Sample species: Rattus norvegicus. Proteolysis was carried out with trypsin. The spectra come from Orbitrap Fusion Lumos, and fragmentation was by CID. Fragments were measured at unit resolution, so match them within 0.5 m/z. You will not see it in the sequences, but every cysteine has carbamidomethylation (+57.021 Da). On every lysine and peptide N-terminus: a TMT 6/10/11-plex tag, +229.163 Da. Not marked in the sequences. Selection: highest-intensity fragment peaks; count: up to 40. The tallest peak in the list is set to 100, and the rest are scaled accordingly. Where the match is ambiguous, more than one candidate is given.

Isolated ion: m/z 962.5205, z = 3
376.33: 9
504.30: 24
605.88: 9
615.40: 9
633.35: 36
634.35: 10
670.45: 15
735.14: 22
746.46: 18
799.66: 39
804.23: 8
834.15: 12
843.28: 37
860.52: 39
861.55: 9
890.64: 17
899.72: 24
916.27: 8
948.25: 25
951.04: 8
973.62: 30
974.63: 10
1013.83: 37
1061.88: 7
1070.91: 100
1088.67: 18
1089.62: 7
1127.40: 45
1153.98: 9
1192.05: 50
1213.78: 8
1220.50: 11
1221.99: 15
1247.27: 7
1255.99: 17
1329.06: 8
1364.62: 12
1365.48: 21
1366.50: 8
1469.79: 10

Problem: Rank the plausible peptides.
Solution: TIPRLPSSEEEESLDINIEGAK (confidence 0.99)

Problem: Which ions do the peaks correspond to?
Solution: y1 at 376.33, y3 at 504.30, y4 at 633.35, y5 at 746.46, y6 at 860.52, y7 at 973.62, y8 at 1088.67, y20 2+ at 1221.99, b9 2+ at 605.88, b10 2+ at 670.45, b11 2+ at 735.14, b12 2+ at 799.66, b13 2+ at 843.28, b14 2+ at 899.72, b16 2+ at 1013.83, b17 2+ at 1070.91, b18 2+ at 1127.40, b19 2+ at 1192.05, b20 2+ at 1220.50, b21 2+ at 1255.99, y4-H2O at 615.40, b13-H2O 2+ at 834.15, b15-H2O 2+ at 948.25, b14-H2O 2+ or b6-NH3 at 890.64, y4 13C at 634.35, y6 13C at 861.55, y7 13C at 974.63, y8 13C at 1089.62

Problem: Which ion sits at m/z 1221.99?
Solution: That peak, m/z 1221.99, is y20 2+: the last 20 residues (PRLPSSEEEESLDINIEGAK), charge 2+.